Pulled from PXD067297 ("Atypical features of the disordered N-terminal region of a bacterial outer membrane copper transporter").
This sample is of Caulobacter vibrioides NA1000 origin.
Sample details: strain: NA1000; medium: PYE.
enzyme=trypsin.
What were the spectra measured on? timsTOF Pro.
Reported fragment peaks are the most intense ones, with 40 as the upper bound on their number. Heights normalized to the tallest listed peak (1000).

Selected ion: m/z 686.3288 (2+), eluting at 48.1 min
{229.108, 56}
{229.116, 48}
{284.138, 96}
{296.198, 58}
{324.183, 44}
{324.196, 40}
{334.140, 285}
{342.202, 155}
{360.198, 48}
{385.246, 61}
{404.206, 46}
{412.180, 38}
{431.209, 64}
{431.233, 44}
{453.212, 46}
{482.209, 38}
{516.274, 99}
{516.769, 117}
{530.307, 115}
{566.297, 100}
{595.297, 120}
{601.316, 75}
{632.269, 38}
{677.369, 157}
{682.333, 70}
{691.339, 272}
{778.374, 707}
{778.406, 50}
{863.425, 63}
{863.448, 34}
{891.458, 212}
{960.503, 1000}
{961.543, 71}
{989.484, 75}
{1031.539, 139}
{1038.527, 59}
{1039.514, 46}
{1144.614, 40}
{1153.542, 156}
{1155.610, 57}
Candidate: AFDFLSPW(kyn)EGAK
Reliability: 85%
Runners-up: another sequence or form (15%)
Bonds covered: 6 of 11 | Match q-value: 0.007 | Source protein: NADH-quinone oxidoreductase subunit C (nuoC, Q9A6X2) | Protein positions: 176-187 | Organism: Caulobacter vibrioides
Fragment matches:
y4	404.206
y6	691.339
y8	891.458
y9	1038.527
y10	1153.542
b3	334.140
b7	778.374